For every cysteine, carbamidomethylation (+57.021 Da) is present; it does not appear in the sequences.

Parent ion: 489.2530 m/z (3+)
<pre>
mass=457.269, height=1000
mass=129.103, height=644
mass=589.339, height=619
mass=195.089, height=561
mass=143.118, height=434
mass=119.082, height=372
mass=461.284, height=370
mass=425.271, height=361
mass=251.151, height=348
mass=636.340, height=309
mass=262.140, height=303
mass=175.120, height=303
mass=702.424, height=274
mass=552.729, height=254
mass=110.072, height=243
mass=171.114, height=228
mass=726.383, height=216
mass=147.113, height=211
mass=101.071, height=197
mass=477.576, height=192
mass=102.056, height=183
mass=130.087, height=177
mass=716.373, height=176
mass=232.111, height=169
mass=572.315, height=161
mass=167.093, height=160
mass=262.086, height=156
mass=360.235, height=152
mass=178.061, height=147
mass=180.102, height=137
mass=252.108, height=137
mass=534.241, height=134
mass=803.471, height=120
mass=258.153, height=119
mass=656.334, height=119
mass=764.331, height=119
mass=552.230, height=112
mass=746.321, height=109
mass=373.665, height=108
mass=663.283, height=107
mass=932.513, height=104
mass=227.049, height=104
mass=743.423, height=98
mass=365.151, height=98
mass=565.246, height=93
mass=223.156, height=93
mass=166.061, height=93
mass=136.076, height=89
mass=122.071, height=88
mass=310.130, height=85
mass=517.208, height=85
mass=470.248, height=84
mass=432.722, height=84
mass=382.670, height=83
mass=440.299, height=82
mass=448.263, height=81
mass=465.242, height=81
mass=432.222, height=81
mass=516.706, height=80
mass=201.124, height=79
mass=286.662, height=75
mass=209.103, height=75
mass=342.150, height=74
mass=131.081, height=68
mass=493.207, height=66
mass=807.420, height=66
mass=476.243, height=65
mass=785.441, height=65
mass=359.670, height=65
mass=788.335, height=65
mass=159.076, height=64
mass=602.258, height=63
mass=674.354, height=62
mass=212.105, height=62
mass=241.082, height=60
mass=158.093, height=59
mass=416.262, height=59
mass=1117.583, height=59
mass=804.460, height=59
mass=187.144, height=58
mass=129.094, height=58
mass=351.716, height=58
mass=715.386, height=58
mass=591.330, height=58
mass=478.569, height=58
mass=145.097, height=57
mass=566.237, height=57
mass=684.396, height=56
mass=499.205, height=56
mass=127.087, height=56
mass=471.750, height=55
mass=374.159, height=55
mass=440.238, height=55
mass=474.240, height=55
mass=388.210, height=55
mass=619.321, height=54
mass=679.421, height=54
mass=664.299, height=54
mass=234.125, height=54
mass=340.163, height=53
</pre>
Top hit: GHGPGQETLQTGKR
Confidence: 90%
Mods: none
Elemental formula: C60H100N22O21
Precursor error: -4.2 ppm
Explained intensity: 35%
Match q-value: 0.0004
From protein: Gamma-butyrobetaine hydroxylase-like N-terminal domain-containing protein (C7S16_2920, A0AAW9D518)
Taxon: Burkholderia thailandensis
Order taken from the database: G5-Q6, G12-K13
Assigned peaks:
y1+ 175.120
y3+ 360.235
y4+ 461.284
y5+ 589.339
y6+ 702.424
y6++ 351.716
y7+ 803.471
y8+ 932.513
y10+ 1117.583
y12++ 636.340
y13+++ 470.248
b2+ 195.089
b3+ 252.108
b6+ 534.241
b7+ 663.283
b8+ 764.331
b8++ 382.670
y1-NH3+ 158.093
y5-NH3+ 572.315
y5-NH3++ 286.662
b6-NH3+ 517.208
b8-H2O+ 746.321
b8-H2O++ 373.665
b8-NH3++ 374.159
a2+ 167.093
internal GPGQ 340.163
imm(Q) 101.071
imm(E) 102.056
imm(H) 110.072

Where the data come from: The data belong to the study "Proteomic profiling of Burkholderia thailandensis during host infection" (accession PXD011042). Species in the dataset: Homo sapiens and Burkholderia thailandensis. Sample details: extract: total lysate (input); fraction: gel band 10. Enzyme used for proteolysis: trypsin. The peptides were measured on Q Exactive.